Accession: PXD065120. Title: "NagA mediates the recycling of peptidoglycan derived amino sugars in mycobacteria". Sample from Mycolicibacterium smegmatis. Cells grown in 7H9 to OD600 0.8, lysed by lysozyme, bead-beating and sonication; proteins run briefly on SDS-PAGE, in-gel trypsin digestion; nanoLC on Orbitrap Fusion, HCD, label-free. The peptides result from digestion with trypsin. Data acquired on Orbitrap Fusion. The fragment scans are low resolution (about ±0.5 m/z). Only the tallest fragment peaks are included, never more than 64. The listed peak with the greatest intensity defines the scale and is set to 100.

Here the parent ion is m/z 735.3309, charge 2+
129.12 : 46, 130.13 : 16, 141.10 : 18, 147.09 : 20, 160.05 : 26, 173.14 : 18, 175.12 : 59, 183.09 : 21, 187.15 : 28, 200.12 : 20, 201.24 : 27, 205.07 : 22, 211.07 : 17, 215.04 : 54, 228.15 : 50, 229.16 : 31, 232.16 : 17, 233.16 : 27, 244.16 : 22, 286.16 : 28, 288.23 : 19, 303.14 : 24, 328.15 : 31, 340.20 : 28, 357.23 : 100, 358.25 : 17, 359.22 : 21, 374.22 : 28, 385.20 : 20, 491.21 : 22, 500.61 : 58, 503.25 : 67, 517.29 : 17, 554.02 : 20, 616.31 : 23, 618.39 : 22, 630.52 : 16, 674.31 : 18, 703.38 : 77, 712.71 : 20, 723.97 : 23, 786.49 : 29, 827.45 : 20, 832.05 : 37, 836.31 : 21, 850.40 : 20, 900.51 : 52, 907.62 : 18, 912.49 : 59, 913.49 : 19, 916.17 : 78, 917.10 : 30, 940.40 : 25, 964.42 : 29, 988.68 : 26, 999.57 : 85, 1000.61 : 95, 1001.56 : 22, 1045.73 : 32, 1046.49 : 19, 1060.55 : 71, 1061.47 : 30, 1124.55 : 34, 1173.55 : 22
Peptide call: MTIC[Carbamidomethyl]NM[Oxidation]SIEAGAR
How sure: confident
PTMs: carbamidomethylation on C4 and oxidation on M6 | Elemental formula: C57H100N18O21S3 | Theoretical neutral mass: 1468.6473 Da | Mass error: -0.0 ppm | Cleavages seen: 10 of 12 | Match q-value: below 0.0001 | Precursor neutral mass: 1468.647 Da | Order taken from the database: M1-T2, G11-A12
Fragment assignments:
y4-NH3 357.23
y7 703.38
y5 503.25
y1 175.12
b2-H2O 215.04
y2-H2O 228.15
y10 1124.55
b3-H2O 328.15
y9 964.42
y4 374.22
y3-NH3 286.16
b2 233.16
y3 303.14
y6 616.31
a2 205.07
b7-H2O 836.31
y8 850.40
y4-NH3+i 358.25